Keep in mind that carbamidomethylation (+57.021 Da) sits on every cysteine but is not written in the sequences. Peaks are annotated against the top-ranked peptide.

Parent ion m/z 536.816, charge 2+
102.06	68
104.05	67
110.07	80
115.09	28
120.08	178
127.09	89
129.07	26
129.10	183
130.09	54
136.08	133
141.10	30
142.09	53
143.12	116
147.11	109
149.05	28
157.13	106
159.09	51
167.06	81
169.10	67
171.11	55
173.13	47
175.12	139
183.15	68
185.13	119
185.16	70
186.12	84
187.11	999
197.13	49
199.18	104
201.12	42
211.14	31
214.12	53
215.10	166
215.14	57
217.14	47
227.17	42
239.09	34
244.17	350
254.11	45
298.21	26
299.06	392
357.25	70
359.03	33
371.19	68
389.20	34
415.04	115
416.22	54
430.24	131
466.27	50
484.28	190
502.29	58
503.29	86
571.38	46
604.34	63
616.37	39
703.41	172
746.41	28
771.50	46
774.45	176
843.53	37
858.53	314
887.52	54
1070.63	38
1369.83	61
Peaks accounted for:
129.10,y1-H2O
130.09,y1-NH3
147.11,y1
187.11,a2
215.10,b2
244.17,y2
357.25,y3
389.20,int(SSLT)
571.38,y5
771.50,y7
858.53,y8
Rank 1: DVSSLTIIPK (confidence 99%)
PTMs: none
Molecular formula: C48H85N11O16
Matched intensity: 36%
Bond coverage: 6 of 9
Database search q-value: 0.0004
From protein: EF-hand domain-containing protein (Tb10.61.1550, Q388A8)
Position in protein: 411-420
Neutral mass: 1071.617 Da
Order taken from the database: D1-V2, S4-L5, T6-I7

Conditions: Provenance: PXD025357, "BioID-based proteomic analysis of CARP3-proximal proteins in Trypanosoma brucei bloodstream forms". Sample organism: Trypanosoma brucei. enzyme=trypsin. The data come from Q Exactive. Charge deconvolution was applied to those fragments whose charge was readable.